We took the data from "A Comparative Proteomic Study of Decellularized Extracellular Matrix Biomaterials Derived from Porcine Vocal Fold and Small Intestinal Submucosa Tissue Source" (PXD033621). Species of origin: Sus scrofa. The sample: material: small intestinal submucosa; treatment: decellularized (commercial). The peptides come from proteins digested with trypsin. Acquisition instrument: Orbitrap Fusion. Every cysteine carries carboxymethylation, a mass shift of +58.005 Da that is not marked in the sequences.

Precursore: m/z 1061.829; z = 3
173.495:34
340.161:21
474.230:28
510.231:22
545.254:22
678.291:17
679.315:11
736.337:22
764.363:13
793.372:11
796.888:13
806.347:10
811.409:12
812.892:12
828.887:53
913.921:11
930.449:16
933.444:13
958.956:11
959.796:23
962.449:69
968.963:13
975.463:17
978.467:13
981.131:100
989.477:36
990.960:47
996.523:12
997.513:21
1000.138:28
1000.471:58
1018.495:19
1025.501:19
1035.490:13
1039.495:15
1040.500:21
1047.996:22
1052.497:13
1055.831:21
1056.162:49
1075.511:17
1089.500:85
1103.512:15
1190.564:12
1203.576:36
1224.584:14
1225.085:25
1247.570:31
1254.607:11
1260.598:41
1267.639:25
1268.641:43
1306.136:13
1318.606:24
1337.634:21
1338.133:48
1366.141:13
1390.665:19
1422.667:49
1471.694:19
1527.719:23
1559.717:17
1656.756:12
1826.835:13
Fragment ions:
- 340.16: b5
- 474.23: y4
- 510.23: b7
- 545.25: y10++
- 678.29: y6
- 764.36: b19++
- 796.89: y17-CH4SO++
- 806.35: y7
- 812.89: b20++
- 828.89: y17++
- 913.92: y19++
- 930.45: y20-CH4SO++
- 933.44: b23++
- 958.96: y21-CH4SO++
- 962.45: y20++
- 968.96: b24++
- 978.47: b12
- 990.96: y21++
- 1000.14: y33+++
- 1000.47: y33+++ iso1
- 1025.50: y10-CH4SO
- 1035.49: b13
- 1040.50: precursor-CH4SO+++
- 1048.00: b26++
- 1055.83: precursor-H2O+++
- 1056.16: precursor-NH3+++
- 1089.50: y10
- 1103.51: y24++
- 1203.58: b15
- 1224.58: y27++
- 1225.09: y27++ iso1
- 1247.57: y12
- 1254.61: y13-CH4SO
- 1260.60: b16
- 1318.61: y13
- 1337.63: y29++
- 1338.13: y29++ iso1
- 1366.14: y30++
- 1390.67: y31-CH4SO++
- 1422.67: y31++
- 1527.72: b19
- 1559.72: y16
- 1656.76: y17
- 1826.84: y19
Ranked matches: {"GGAGPP[Oxidation]GPEGGKGPAGPP[Oxidation]GPP[Oxidation]GAAGTP[Oxidation]GLQGM[Oxidation]P[Oxidation]GER": 0.75, "another sequence or form": 0.25}